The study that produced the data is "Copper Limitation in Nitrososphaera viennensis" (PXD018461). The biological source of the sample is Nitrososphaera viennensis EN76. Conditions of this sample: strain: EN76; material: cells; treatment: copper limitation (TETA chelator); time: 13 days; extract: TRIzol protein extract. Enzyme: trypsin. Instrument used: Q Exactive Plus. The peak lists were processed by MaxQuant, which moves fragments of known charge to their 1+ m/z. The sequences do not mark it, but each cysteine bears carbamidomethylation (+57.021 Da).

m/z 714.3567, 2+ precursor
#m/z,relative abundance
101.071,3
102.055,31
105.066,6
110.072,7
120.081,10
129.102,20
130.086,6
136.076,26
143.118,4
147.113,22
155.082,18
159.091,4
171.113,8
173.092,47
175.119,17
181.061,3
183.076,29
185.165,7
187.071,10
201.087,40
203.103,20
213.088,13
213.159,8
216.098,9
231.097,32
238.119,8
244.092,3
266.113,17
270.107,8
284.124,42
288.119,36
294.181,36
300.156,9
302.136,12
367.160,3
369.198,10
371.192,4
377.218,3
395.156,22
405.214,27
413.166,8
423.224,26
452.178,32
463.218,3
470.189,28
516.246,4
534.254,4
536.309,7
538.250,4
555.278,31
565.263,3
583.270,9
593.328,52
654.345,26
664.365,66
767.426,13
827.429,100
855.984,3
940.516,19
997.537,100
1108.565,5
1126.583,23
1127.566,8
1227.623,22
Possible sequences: {"EATEGLYAGIEFK": "99%"}
Modified residues: none
Theoretical neutral mass: 1426.6980 Da
Precursor mass error: +0.6 ppm
Share of listed intensity explained: 80%
Cleavages seen: 11 of 12
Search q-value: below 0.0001
Measured neutral mass: 1426.699 Da
Ions assigned: 147.113 is y1, 294.181 is y2, 423.224 is y3, 536.309 is y4, 593.328 is y5, 664.365 is y6, 827.429 is y7, 940.516 is y8, 997.537 is y9, 1126.583 is y10, 1227.623 is y11, 201.087 is b2, 302.136 is b3, 129.102 is y1-H2O, 130.086 is y1-NH3, 405.214 is y3-H2O, 1108.565 is y10-H2O, 555.278 is y10-NH3++, 183.076 is b2-H2O, 284.124 is b3-H2O, 413.166 is b4-H2O, 470.189 is b5-H2O, 583.270 is b6-H2O, 102.055 is a1, 173.092 is a2, 143.118 is int GL-CO, 171.113 is int GL, 187.071 is int EG, 203.103 is int TE-CO, 213.088 is int TE-H2O, 231.097 is int TE, 270.107 is int TEG-H2O, 288.119 is int TEG, 300.156 is int EGL, 371.192 is int AGIE, 463.218 is int EGLY, 120.081 is F immonium, 136.076 is Y immonium